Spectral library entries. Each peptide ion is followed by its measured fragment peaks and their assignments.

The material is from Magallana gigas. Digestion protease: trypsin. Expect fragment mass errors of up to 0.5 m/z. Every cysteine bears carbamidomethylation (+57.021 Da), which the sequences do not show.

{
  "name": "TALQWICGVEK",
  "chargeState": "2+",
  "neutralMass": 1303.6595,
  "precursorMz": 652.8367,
  "mz_array": [241.2, 242.3, 276.2, 286.3, 414.3, 415.4, 432.3, 501.5, 510.5, 555.8, 558.6, 565.4, 566.9, 572.3, 581.3, 582.4, 583.3, 592.3, 593.3, 594.9, 595.8, 600.3, 601.4, 602.6, 617.2, 631.2, 634.2, 635.3, 636.3, 640.5, 641.3, 642.3, 643.2, 644.1, 644.9, 695.4, 696.5, 705.4, 706.4, 713.5, 714.5, 755.7, 761.2, 763.7, 767.3, 773.5, 832.7, 833.5, 842.6, 864.5, 868.6, 873.4, 874.5, 891.5, 892.5, 914.6, 1018.6, 1019.5, 1020.5, 1029.5, 1030.5, 1132.5, 1158.5, 1159.5],
  "intensity_array": [0.05, 0.10, 0.09, 0.10, 0.19, 0.06, 0.18, 0.18, 0.11, 0.06, 0.08, 0.07, 0.98, 0.05, 0.04, 0.07, 0.06, 0.49, 0.12, 0.10, 0.04, 0.25, 0.06, 0.06, 0.05, 0.04, 0.11, 0.15, 0.04, 0.14, 0.09, 0.05, 0.09, 0.33, 0.04, 0.08, 0.05, 0.52, 0.16, 0.22, 0.10, 0.04, 0.04, 0.05, 0.06, 0.05, 0.04, 0.09, 0.05, 0.04, 0.04, 0.14, 0.04, 1.00, 0.34, 0.05, 0.06, 0.36, 0.13, 0.14, 0.05, 0.12, 0.08, 0.06],
  "assignment": ["", "", "y2", "b3", "b4", "", "y4", "y8-H2O^2", "y8^2", "", "", "", "y9^2", "a5", "", "b5-H2O", "", "y5", "y5 13C", "", "", "b5", "b5 13C", "", "", "", "", "", "", "", "", "", "", "precursor-H2O^2", "", "b6-H2O", "", "y6", "y6 13C", "b6", "b6 13C", "", "", "", "", "", "", "", "", "", "", "b7", "", "y7", "y7 13C", "", "", "y8", "y8 13C", "b9", "b9 13C", "y9", "b10", "b10 13C"]
}
Probability: 99%

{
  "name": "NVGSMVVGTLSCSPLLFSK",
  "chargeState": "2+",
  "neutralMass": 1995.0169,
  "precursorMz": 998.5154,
  "mz_array": [381.3, 494.3, 553.3, 571.3, 588.3, 652.3, 655.4, 670.3, 687.4, 704.5, 727.4, 770.4, 791.5, 792.5, 827.5, 867.8, 882.9, 892.1, 913.1, 921.8, 922.6, 923.5, 940.4, 941.4, 951.5, 952.5, 958.5, 963.4, 965.7, 967.5, 971.5, 972.5, 975.8, 980.3, 981.1, 989.2, 1027.6, 1038.5, 1039.5, 1045.6, 1067.7, 1130.2, 1151.6, 1152.7, 1187.6, 1188.6, 1194.3, 1200.7, 1201.7, 1202.6, 1205.4, 1229.8, 1252.7, 1291.8, 1292.6, 1309.7, 1310.7, 1408.7, 1409.7, 1507.8, 1615.8, 1744.9, 1762.9, 1763.9],
  "intensity_array": [0.09, 0.09, 0.10, 0.18, 0.13, 0.07, 0.08, 0.19, 0.16, 0.22, 0.08, 0.14, 0.26, 0.10, 0.08, 0.08, 0.10, 0.11, 0.17, 0.08, 0.16, 0.13, 0.28, 0.17, 0.38, 0.07, 0.23, 0.12, 0.08, 0.11, 0.14, 0.07, 0.07, 0.31, 0.20, 0.12, 0.10, 0.87, 0.23, 0.11, 0.17, 0.15, 0.32, 0.13, 0.08, 0.09, 0.08, 0.08, 0.13, 0.08, 0.09, 0.07, 0.28, 0.12, 0.14, 1.00, 0.25, 0.46, 0.12, 0.10, 0.20, 0.07, 0.19, 0.09],
  "assignment": ["y3", "y4", "", "b6-NH3", "b6", "", "y12^2", "b7-NH3", "b7", "y6", "b8-NH3", "", "y7", "y7 13C", "b9-H2O", "", "", "y17^2", "", "", "", "", "", "", "y8", "y8 13C", "b10", "", "", "", "", "", "", "", "", "", "b11-H2O", "y9", "y9 13C", "b11", "", "", "y10", "y10 13C", "b12-H2O", "b12-NH3", "", "", "", "", "b12", "", "y11", "", "b13", "y12", "y12 13C", "y13", "y13 13C", "y14", "b16", "b17-H2O", "b17", "b17 13C"]
}
Probability: 99%